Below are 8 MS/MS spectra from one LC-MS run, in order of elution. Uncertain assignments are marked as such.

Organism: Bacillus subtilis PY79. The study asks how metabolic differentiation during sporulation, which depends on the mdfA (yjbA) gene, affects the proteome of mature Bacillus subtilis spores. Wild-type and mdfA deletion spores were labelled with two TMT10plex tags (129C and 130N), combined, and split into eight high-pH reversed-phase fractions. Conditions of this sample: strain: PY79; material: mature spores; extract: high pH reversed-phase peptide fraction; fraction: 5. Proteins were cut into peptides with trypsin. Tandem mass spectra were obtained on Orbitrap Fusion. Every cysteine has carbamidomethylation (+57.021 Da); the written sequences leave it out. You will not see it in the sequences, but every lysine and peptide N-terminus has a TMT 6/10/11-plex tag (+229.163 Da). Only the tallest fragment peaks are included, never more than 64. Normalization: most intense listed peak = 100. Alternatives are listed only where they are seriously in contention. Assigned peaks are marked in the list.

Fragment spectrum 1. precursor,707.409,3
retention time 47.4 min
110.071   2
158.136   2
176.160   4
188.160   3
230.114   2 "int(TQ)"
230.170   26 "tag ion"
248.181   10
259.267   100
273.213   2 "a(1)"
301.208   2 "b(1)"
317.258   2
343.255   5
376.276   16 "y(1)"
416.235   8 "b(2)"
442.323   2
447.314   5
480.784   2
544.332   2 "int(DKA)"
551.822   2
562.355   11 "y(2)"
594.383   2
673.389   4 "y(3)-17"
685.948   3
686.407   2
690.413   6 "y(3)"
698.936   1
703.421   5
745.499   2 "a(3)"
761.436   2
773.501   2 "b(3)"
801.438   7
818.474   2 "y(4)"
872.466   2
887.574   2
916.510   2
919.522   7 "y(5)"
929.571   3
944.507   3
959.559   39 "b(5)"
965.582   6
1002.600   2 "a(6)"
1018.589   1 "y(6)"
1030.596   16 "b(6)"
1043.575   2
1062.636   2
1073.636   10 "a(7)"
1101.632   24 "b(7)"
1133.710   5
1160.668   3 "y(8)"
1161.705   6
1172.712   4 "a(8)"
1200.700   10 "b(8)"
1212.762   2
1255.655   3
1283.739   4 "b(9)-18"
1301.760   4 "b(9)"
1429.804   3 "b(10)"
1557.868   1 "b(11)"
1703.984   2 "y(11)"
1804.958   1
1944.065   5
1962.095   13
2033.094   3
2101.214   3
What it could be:
#1 ADKADAAVTQQWK as its M+1 isotope (0.99)

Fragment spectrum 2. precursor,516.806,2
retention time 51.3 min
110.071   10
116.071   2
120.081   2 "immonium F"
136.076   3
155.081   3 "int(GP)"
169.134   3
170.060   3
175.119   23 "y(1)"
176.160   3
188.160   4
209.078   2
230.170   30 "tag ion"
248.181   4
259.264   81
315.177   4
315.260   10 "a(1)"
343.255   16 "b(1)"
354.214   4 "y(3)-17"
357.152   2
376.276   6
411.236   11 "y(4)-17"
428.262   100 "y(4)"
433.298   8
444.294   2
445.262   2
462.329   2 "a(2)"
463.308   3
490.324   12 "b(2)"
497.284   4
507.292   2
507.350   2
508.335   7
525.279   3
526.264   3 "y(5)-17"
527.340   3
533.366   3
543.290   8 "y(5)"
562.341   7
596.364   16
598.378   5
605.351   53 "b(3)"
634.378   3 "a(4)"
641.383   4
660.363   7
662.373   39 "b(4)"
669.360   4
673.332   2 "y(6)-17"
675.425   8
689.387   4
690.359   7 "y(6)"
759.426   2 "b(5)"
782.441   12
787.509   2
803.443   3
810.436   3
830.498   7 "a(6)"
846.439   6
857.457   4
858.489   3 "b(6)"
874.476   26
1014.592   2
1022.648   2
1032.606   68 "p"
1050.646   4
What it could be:
#1 LFN(deam)GPVR (0.99)

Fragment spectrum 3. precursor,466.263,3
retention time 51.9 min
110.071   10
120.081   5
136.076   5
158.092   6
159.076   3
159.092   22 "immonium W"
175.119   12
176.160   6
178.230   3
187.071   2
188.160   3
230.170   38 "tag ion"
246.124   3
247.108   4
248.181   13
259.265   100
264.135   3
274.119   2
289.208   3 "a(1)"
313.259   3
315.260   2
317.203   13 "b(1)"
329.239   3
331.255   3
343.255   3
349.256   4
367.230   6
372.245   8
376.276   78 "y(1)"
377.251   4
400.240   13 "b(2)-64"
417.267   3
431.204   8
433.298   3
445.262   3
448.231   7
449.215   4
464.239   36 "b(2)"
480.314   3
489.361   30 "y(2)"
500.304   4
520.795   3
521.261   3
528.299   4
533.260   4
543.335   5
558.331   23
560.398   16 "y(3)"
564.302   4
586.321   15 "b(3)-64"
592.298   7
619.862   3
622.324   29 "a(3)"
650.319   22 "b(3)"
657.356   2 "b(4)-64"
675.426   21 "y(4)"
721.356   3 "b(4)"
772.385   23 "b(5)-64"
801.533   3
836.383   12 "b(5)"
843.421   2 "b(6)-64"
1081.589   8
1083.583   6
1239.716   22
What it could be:
#1 SM(ox)WADAIK as its M+1 isotope (0.99)

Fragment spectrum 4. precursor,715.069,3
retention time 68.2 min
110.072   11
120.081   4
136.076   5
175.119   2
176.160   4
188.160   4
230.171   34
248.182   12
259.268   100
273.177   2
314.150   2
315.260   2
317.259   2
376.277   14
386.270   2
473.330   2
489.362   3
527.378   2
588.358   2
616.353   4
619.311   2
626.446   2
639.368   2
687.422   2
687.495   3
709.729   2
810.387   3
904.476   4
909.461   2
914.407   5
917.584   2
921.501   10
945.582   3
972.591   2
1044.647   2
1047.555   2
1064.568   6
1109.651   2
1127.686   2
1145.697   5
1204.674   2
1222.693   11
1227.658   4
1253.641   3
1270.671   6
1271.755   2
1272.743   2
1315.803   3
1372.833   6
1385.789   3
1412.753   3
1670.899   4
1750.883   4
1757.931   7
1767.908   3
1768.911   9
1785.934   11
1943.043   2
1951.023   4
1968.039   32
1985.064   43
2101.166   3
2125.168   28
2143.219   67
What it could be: no reliable match

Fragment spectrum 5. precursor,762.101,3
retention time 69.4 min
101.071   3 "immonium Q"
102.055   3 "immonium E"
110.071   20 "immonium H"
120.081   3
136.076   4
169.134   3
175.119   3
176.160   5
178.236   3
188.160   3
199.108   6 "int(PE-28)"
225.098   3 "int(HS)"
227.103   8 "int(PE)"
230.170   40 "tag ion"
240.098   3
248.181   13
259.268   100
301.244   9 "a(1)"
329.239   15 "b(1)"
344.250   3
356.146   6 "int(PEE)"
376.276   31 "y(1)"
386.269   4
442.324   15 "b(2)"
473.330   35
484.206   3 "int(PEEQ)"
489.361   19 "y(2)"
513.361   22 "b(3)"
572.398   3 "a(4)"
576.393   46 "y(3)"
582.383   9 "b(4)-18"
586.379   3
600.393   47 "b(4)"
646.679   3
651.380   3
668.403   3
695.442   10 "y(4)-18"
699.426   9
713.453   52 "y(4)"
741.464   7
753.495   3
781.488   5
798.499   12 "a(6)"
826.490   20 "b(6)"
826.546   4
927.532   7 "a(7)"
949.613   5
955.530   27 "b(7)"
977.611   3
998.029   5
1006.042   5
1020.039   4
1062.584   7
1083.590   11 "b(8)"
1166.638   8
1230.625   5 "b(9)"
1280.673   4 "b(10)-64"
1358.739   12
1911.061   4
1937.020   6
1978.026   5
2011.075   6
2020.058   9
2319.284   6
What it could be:
#1 VLASPEEQM(ox)NLIHSLK as its M+1 isotope (0.99)

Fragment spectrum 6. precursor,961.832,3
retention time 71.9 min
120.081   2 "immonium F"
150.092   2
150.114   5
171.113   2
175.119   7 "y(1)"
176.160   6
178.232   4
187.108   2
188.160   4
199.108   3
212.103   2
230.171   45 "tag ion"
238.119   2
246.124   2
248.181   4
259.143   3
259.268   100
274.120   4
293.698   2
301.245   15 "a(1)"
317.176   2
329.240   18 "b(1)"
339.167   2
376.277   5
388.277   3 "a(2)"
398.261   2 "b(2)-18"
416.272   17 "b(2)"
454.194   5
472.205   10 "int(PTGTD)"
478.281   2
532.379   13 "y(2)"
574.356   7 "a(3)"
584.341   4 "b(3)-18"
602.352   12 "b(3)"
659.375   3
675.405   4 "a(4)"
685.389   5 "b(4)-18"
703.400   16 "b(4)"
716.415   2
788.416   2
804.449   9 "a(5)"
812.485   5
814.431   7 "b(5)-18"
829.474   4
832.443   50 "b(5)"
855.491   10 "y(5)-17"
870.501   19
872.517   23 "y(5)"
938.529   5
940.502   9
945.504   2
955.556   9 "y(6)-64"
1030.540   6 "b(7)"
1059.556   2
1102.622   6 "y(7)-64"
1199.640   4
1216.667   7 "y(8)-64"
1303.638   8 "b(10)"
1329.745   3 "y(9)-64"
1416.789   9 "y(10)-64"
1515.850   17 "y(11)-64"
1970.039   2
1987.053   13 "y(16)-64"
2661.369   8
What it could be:
#1 VSWTEPTGTDVSLNFM(ox)PNEKR as its M+1 isotope (0.98)

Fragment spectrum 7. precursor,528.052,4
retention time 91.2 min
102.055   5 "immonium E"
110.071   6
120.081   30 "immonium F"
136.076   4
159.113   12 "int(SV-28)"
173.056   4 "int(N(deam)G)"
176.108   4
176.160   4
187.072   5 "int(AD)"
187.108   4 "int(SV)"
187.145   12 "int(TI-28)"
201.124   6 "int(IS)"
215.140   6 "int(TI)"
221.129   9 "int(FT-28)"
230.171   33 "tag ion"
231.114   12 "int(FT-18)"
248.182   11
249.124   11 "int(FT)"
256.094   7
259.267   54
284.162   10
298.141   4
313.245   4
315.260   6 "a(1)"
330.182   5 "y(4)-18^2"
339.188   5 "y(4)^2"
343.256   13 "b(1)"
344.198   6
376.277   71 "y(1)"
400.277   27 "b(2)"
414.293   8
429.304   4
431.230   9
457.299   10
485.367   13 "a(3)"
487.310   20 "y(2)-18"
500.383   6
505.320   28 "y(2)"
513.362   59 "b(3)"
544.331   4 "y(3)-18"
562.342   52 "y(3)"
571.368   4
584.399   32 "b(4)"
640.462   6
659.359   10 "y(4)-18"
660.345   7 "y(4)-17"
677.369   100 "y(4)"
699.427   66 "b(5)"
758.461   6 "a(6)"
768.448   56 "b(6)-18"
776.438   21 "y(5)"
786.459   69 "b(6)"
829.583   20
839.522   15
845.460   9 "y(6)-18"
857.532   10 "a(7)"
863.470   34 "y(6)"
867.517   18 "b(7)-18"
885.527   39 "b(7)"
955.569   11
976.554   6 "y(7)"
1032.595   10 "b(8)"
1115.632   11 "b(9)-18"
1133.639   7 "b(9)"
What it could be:
#1 IGIADSVFTISVN(deam)GEK (0.99)

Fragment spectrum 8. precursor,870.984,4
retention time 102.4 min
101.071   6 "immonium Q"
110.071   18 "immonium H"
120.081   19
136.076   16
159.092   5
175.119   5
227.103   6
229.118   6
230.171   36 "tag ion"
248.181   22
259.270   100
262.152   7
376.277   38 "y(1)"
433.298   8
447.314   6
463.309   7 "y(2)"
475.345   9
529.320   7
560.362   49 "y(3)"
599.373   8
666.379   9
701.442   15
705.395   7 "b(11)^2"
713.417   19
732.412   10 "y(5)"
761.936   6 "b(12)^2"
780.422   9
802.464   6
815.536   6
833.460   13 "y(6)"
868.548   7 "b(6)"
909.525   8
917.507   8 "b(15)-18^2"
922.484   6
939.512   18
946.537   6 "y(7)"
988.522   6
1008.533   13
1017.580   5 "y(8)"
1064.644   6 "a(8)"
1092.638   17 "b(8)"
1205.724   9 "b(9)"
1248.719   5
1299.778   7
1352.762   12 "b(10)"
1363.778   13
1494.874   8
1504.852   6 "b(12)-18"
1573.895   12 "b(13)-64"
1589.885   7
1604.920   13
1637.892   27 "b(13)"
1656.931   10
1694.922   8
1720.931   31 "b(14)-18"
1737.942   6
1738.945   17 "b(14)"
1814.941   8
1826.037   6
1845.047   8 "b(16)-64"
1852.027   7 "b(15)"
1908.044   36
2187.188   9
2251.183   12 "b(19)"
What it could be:
#1 NIIGLQSHLM(ox)GLDTLGLNDVLAITGDPSK as its M+1 isotope (0.85)
#2 NIIGLQSHLM(ox)GLDTLGLN(deam)DVLAITGDPSK (0.10)